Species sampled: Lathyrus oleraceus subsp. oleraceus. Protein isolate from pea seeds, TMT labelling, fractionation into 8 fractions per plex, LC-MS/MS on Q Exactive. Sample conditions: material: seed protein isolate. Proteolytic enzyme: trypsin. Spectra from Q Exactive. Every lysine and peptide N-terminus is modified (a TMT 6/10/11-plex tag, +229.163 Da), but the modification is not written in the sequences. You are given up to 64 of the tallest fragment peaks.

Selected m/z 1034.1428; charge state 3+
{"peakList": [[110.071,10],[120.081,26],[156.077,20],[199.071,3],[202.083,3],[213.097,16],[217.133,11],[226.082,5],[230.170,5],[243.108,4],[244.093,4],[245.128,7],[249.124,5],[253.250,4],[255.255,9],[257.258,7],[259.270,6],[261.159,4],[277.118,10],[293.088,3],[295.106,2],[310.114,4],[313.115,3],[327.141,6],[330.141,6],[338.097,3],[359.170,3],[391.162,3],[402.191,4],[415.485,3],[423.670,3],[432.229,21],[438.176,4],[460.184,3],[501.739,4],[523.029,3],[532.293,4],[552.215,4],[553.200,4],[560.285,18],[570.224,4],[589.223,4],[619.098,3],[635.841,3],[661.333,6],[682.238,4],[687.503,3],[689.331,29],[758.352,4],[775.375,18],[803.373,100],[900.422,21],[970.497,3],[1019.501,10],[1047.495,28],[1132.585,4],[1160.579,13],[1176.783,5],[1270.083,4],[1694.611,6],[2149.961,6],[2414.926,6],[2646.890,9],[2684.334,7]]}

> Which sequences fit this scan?
SDQENPFIFESNQFQTLFENENGH
Est. probability: 99%
Close rivals: none

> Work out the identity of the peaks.
156.077 is y(1); 213.097 is y(2); 327.141 is y(3); 570.224 is y(5); 423.670 is y(7) 2+; 432.229 is b(2); 560.285 is b(3); 689.331 is b(4); 803.373 is b(5); 900.422 is b(6); 1047.495 is b(7); 1160.579 is b(8); 310.114 is y(3)-NH3; 438.176 is y(4)-H2O; 552.215 is y(5)-H2O; 553.200 is y(5)-NH3; 682.238 is y(6)-NH3; 532.293 is a(3); 661.333 is a(4); 775.375 is a(5); 1019.501 is a(7); 1132.585 is a(8); 202.083 is SN internal; 217.133 is PF-CO internal; 243.108 is NQ internal; 244.093 is DQ internal; 245.128 is PF internal; 249.124 is FE-CO internal; 261.159 is FI internal; 277.118 is FE internal; 330.141 is SNQ internal; 359.170 is NPF internal; 391.162 is FEN internal; 110.071 is Imm-H; 120.081 is Imm-F; 230.170 is intact tag

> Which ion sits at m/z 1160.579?
That's b(8) at m/z 1160.579, in other words the first 8 residues (SDQENPFI), charge 1+.